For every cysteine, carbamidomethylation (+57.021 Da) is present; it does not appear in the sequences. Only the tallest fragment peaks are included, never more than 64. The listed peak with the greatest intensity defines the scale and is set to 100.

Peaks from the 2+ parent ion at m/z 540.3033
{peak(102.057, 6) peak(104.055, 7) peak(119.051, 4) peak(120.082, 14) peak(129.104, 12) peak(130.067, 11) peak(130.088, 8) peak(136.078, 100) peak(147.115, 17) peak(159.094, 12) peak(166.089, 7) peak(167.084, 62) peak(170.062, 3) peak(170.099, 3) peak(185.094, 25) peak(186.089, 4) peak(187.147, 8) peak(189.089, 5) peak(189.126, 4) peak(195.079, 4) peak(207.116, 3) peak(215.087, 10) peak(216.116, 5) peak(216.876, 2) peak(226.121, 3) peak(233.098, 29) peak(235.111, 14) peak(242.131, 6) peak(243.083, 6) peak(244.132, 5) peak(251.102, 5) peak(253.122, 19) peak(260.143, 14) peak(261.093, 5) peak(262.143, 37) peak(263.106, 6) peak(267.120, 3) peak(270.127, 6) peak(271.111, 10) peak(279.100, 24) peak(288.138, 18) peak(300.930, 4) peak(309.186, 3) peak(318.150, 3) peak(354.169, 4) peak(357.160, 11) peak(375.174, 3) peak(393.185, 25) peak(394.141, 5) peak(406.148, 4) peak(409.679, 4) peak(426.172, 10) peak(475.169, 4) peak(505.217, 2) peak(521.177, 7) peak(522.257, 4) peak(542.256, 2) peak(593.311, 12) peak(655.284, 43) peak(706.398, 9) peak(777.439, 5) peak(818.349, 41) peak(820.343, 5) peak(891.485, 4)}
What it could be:
#1 AHLEAAIANLG	90%
Modifications: none; Chemical formula: C47H78N14O15; Calculated mass: 1078.5771 Da; Error: +13.8 ppm; Explained intensity: 5%; Bonds covered: 4 of 10; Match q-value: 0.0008; Protein: Glutamate--tRNA ligase (gltX, A0AAW9K4M5); Location: 480-490; Taxon: Carnobacterium maltaromaticum; Neutral mass: 1078.592 Da; Order not fixed by the main ion series: A1-A6, L10-G11
Ion assignments:
  102.06 imm E
  189.13 y2
  593.31 b6
  706.40 b7
  777.44 b8
  891.49 b9

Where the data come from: Experimental condition: material: bacterial cells; medium: meat simulation medium; time: exponential growth phase. Enzyme used for proteolysis: trypsin. Note that the data were acquired on Q Exactive HF-X with HCD fragmentation.